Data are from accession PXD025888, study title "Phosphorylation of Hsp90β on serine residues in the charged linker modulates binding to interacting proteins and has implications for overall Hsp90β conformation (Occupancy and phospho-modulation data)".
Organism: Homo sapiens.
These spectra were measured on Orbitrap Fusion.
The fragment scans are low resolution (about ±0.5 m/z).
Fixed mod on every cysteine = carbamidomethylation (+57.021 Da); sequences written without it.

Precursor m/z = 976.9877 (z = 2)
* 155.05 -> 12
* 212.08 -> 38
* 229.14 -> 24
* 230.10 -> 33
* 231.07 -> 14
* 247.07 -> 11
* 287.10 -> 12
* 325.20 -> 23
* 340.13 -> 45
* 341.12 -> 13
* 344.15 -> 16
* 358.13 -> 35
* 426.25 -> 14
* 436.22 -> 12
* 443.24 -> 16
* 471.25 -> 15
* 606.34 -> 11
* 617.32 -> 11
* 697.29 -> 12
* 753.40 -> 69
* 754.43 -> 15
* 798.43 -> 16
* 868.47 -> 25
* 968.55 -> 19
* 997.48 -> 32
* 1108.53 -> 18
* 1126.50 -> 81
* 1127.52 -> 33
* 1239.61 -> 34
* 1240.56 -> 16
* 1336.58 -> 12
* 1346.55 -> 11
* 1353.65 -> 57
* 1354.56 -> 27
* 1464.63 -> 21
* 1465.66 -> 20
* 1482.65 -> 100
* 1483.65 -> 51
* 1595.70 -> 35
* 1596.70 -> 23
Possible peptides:
- AGTQIENIEEDFR[Label:13C(6)15N(4)]DGLK[Label:13C(6)15N(2)] (0.99)
Modified residues: a heavy SILAC label on R13 and a heavy SILAC label on K17; Calculated mass: 1951.9606 Da; Mass error: +0.1 ppm; Backbone bonds with an ion: 12 of 16; From protein: Alpha-actinin-1 (ACTN1, P12814); Location: 48-64; Taxon: Homo sapiens; Observed mass: 1951.961 Da; Stretches of unproven order: A1-T3, R13-D14, G15-L16
Fragment matches: y12+ at 1482.65 | y9+ at 1126.50 | y6+ at 753.40 | y11+ at 1353.65 | y12+ M+1 at 1483.65 | b4-H2O+ at 340.13 | b3-H2O+ at 212.08 | b4+ at 358.13 | y13+ at 1595.70 | y10+ at 1239.61 | b3+ at 230.10 | y9+ M+1 at 1127.52 | y8+ at 997.48 | y11+ M+1 at 1354.56 | y7+ at 868.47 | y13+ M+1 at 1596.70 | y3+ at 325.20 | y12-H2O+ at 1464.63 | y9-H2O+ at 1108.53 | a5+ at 443.24 | y10+ M+1 at 1240.56 | y13++ at 798.43 | y6+ M+1 at 754.43 | b5+ at 471.25 | y11-NH3+ at 1336.58 | y1+ at 155.05 | b7-NH3+ at 697.29 | y5+ at 606.34